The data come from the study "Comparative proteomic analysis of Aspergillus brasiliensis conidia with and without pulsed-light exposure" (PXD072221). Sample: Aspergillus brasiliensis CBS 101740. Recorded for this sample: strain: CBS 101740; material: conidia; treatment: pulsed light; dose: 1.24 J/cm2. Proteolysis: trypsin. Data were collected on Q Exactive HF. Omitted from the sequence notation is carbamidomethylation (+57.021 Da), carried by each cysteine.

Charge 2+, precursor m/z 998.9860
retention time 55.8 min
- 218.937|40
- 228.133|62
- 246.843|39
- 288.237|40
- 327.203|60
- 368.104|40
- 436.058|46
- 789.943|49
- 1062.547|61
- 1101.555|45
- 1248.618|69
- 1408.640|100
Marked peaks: 1062.55 [y12], 1248.62 [y14 +GE], 1408.64 [y15 +C], 228.13 [b2 +LN], 327.20 [b3 +V]
What it could be:
- LNVYVCGEGSSGELGLGSAK (0.90)
Mods: only the fixed ones
Formula: C84H137N23O31S
Theoretical neutral mass: 1995.9572 Da
Matched intensity: 54%
Bonds covered: 5 of 19
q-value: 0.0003
Source protein: RCC1-like domain-containing protein (ASPBRDRAFT_112243, A0A1L9UYM6)
Taxon: Aspergillus brasiliensis
Observed mass: 1995.957 Da